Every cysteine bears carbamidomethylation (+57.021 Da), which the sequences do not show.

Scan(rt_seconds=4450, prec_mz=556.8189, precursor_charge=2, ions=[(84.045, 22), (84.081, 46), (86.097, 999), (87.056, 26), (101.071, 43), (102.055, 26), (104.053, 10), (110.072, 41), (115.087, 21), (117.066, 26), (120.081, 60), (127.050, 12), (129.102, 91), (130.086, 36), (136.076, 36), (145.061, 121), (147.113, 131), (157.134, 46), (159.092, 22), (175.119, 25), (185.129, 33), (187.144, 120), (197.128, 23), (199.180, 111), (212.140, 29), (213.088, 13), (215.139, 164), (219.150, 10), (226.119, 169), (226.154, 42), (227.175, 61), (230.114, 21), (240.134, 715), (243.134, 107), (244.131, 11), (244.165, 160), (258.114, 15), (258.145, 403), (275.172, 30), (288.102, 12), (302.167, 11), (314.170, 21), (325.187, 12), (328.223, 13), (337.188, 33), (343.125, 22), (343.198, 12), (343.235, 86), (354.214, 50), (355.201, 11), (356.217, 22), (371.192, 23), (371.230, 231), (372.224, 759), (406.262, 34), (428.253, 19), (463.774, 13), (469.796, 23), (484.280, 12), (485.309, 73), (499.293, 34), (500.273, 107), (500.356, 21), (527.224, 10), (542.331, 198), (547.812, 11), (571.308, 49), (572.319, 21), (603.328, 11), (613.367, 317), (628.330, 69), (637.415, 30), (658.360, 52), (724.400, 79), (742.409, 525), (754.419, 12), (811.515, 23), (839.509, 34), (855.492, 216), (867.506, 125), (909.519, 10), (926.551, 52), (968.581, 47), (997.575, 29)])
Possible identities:
#1 (carb)-TLIEAGLPQK 99%
Monoisotopic mass: 1111.6237 Da; Precursor mass error: -0.4 ppm; Measured neutral mass: 1111.623 Da; Residues the ladder does not order: none
Fragment annotation:
* 147.113 = y1
* 275.172 = y2
* 372.224 = y3
* 485.309 = y4
* 542.331 = y5
* 613.367 = y6
* 742.409 = y7
* 855.492 = y8
* 428.253 = y8^2
* 968.581 = y9
* 145.061 = b1
* 258.145 = b2
* 371.230 = b3
* 500.273 = b4
* 571.308 = b5
* 628.330 = b6
* 129.102 = y1-H2O
* 130.086 = y1-NH3
* 354.214 = y3-H2O
* 355.201 = y3-NH3
* 724.400 = y7-H2O
* 240.134 = b2-H2O
* 117.066 = a1
* 343.235 = a3
* 547.812 = parent-H2O^2
* 199.180 = internal-LI-CO
* 215.139 = internal-IE-CO
* 226.119 = internal-PQ
* 227.175 = internal-LI
* 243.134 = internal-IE
* 314.170 = internal-IEA
* 356.217 = internal-LIE
* 371.192 = internal-IEAG
* 84.045 = immonium E-H2O
* 84.081 = immonium K-NH3
* 86.097 = immonium L/I
* 101.071 = immonium Q
* 102.055 = immonium E

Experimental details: Taxonomy: Homo sapiens. Experimental condition: strain: U2OS; treatment: untreated; time: 0 h; extract: His10-SUMO-2 conjugate purification (denaturing). Proteolytic enzyme: trypsin. Fragmentation: HCD.